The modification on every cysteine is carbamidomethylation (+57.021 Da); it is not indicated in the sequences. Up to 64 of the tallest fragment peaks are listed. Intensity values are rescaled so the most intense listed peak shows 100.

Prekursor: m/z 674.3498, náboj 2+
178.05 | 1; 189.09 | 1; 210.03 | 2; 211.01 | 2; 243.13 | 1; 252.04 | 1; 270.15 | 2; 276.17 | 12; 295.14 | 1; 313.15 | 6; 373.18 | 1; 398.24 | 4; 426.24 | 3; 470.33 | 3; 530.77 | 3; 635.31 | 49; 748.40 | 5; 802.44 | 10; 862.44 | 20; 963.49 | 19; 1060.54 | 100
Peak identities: y(2) +TR 276.17, y(5) +PFD 635.31, y(6) +I 748.40, y(7) +N 862.44, y(8) +T 963.49, y(9) +P 1060.54, y(9)++ 530.77, b(2) +TS 189.09, y(3)-H2O 373.18, b(3)-H2O 270.15, int(PTN-H2O) 295.14, int(PTN) 313.15, int(PTNI) 426.24
Assignment: TSVPTNIPFDTR [secure, 99%]
Modifications: none
Precursor mass error: +1.5 ppm
Matched intensity: 90%
Bonds covered: 7 of 11
From protein: Asporin (ASPN, Q9BXN1)
Protein's organism: Homo sapiens
Cleavage: one end was not made by the enzyme
Residues whose order the peaks leave open: T1-S2, P8-D10, T11-R12

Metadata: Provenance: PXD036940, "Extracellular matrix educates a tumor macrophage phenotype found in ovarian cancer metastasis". Sample species: Homo sapiens. Decellularized tissue sections; ECM enriched, solubilized in 8 M urea, reduced, alkylated, Lys-C and trypsin digested; label-free nanoUPLC-MS/MS (Orbitrap), Mascot search. Conditions of this sample: clinical group: ovarian cancer metastasis; extract: ECM enrichment, urea solubilization, trypsin digest. Protease: trypsin. For these measurements the instrument was Q Exactive.